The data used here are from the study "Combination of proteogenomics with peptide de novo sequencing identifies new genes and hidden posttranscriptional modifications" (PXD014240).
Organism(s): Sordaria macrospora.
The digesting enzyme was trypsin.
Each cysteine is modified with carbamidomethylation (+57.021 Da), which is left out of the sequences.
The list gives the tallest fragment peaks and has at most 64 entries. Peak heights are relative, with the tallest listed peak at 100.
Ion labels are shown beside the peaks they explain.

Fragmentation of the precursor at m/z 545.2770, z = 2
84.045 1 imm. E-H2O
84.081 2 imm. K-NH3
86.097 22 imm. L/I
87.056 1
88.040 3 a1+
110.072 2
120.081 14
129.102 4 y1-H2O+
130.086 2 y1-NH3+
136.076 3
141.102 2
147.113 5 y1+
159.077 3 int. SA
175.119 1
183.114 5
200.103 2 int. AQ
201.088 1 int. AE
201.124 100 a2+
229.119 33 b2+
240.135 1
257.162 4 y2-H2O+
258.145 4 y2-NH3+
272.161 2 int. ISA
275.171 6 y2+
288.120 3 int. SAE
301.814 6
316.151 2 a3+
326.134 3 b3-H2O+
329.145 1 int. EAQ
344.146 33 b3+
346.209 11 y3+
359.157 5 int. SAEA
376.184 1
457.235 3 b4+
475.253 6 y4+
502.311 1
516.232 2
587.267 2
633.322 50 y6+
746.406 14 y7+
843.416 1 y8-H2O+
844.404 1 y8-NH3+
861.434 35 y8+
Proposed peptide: DLDISAEAQK
How sure: firm, 99%
Alternatives: none
PTMs: none | Precursor error: +4.1 ppm | Bond coverage: 7 of 9 | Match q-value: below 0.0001 | Source protein: Ubiquitin thioesterase OTU (SMACR_03531, A0A8S9A5C9) | Residues: 51-60 | Taxon: Sordaria macrospora | Measured neutral mass: 1088.539 Da | Order taken from the database: D1-L2, S5-A6